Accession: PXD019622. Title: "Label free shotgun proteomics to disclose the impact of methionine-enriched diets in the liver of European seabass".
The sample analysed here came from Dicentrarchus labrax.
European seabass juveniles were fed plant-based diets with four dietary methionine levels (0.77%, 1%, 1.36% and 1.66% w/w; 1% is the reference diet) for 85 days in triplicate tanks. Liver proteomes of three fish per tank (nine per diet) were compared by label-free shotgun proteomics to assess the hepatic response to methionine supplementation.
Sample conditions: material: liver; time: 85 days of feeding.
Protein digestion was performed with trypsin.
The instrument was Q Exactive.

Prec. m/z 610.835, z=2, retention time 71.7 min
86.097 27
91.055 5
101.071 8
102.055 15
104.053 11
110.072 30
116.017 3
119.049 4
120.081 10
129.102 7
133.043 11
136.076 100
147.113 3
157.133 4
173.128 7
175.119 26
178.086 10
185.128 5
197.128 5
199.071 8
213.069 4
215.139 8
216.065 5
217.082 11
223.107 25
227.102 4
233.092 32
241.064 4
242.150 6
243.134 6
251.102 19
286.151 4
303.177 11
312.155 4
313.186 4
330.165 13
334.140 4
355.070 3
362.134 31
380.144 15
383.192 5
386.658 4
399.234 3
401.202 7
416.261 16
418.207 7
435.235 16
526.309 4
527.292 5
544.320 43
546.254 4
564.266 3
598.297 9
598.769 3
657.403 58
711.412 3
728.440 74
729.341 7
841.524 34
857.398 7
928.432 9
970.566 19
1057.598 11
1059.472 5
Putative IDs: {"YSELAIQLQR": "99%"}
Monoisotopic mass: 1219.6561 Da
Intensity explained: 77%
Backbone bonds with an ion: 9 of 9
Protein match: DEP domain-containing protein (zgc:152951, A0A8C4DD34)
Precursor neutral mass: 1219.655 Da
Interpreted peaks: 136.076 (immonium Y), 728.440 (y6), 657.403 (y5), 544.320 (y4), 841.524 (y7), 233.092 (b2-H2O), 362.134 (b3-H2O), 86.097 (immonium L/I), 175.119 (y1), 223.107 (a2), 970.566 (y8), 251.102 (b2), 416.261 (y3), 380.144 (b3), 102.055 (immonium E), 330.165 (internal SEL), 1057.598 (y9), 217.082 (internal SE), 303.177 (y2), 101.071 (immonium Q), 199.071 (internal SE-H2O), 215.139 (internal EL-CO), 401.202 (internal SELA), 243.134 (internal EL), 242.150 (internal IQ), 185.128 (internal LA), 527.292 (y4-NH3), 157.133 (internal LA-CO), 313.186 (internal AIQ), 286.151 (y2-NH3), 526.309 (y4-H2O), 312.155 (internal SEL-H2O), 546.254 (b5-H2O), 399.234 (y3-NH3), 711.412 (y6-NH3), 564.266 (b5)